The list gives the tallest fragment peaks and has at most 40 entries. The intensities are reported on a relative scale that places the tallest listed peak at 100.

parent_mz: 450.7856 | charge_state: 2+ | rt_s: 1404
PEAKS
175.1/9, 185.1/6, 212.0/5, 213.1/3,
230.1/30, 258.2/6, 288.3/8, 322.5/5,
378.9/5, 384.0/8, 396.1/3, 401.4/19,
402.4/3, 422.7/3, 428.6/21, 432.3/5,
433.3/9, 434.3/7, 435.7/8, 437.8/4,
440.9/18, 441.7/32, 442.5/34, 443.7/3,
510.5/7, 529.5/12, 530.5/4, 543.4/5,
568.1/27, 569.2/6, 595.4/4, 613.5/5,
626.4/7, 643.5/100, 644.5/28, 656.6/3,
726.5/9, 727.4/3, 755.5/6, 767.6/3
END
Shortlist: {"KENKLLR": 0.50, "KNEKLLR": 0.20}
The order of two neighbouring residues is in doubt.
Measured neutral mass: 899.557 Da
Interpreted peaks (first sequence):
175.1 y1
230.1 a2
258.2 b2
288.3 y2
322.5 y5++
401.4 y3
402.4 y3 iso1
441.7 precursor-H2O++
529.5 y4
530.5 y4 iso1
595.4 b5-H2O
613.5 b5
626.4 y5-NH3
643.5 y5
644.5 y5 iso1
726.5 b6
727.4 b6 iso1
755.5 y6-NH3

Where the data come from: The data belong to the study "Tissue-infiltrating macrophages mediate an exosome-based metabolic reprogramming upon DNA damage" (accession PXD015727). The biological material was derived from Mus musculus. Peptides were produced with trypsin as the protease. The experiment used LTQ Orbitrap as its mass spectrometer. Expect fragment mass errors of up to 0.5 m/z.